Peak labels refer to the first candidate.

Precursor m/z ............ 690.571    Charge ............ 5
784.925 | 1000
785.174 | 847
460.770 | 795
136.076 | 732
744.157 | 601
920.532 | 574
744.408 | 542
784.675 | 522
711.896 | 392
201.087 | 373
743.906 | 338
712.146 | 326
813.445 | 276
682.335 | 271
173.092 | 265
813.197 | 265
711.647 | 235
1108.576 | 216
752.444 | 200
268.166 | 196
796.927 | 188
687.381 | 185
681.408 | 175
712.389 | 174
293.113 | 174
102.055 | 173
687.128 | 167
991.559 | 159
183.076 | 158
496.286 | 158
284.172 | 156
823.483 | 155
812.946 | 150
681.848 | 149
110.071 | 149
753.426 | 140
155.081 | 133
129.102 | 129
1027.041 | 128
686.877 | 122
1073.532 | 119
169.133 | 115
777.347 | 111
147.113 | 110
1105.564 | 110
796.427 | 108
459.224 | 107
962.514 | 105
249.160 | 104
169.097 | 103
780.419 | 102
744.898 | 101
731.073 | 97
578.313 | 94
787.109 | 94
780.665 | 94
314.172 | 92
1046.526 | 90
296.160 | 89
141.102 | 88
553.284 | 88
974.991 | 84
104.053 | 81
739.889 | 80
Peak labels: 147.113 = y1 +K, 284.172 = y2 +H, 681.408 = y6, 752.444 = y7 +A, 823.483 = y8 +A, 920.532 = y9 +P, 460.770 = y9^2+, 991.559 = y10 +A, 496.286 = y10^2+, 731.073 = y21^3+, 787.109 = y23^3+ +PA, 201.087 = b2 +EA, 314.172 = b3 +I, 129.102 = y1-18, 183.076 = b2-18, 296.160 = b3-18, 459.224 = b4-18, 102.055 = a1, 173.092 = a2, 268.166 = int PVA, 104.053 = imm M, 110.071 = imm H, 136.076 = imm Y
Top hit: EAIYEVNRDPAMADVFRVGKPVAPAAGQLVHK
Chance of being right: 0.90
Formula: C154H246N44O44S
Calculated mass: 3447.8085 Da
Cleavages seen: 11 of 31
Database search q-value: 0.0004
Taxon: Akkermansia muciniphila

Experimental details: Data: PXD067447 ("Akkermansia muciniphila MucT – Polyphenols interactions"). Organism of origin: Akkermansia muciniphila ATCC BAA-835. Experimental condition: strain: MucT (ATCC BAA-835); material: cells; medium: basal medium; treatment: vehicle control; time: 12 h. Digestion protease: trypsin. MS/MS on Orbitrap Exploris 480, fragmentation by HCD.